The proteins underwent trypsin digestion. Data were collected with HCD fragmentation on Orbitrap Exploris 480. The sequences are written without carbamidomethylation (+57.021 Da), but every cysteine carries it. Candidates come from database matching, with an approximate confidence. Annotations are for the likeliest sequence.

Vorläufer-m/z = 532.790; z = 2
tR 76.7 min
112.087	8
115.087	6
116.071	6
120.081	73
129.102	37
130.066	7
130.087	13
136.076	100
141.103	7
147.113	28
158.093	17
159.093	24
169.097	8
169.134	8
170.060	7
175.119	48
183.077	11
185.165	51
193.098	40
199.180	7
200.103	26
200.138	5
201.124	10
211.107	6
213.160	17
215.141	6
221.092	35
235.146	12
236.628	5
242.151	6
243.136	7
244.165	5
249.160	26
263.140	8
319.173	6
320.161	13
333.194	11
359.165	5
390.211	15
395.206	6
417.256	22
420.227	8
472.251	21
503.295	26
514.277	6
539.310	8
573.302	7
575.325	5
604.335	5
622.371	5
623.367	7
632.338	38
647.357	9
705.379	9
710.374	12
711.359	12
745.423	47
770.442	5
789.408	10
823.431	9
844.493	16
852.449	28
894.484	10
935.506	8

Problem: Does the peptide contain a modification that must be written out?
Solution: Modifications to report: none.

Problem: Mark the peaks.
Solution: y1+ +R (175.12), y3+ +SG (319.17), y4+ +A (390.21), y5+ +L (503.30), y6+ +E (632.34), y7+ +L (745.42), y8+ +V (844.49), b2+ +GY (221.09), b3+ +V (320.16), y1-NH3+ (158.09), a2+ (193.10), imm R-NH3 (112.09), imm Y (136.08)

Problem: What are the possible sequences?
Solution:
1. GYVLELASGR (confident)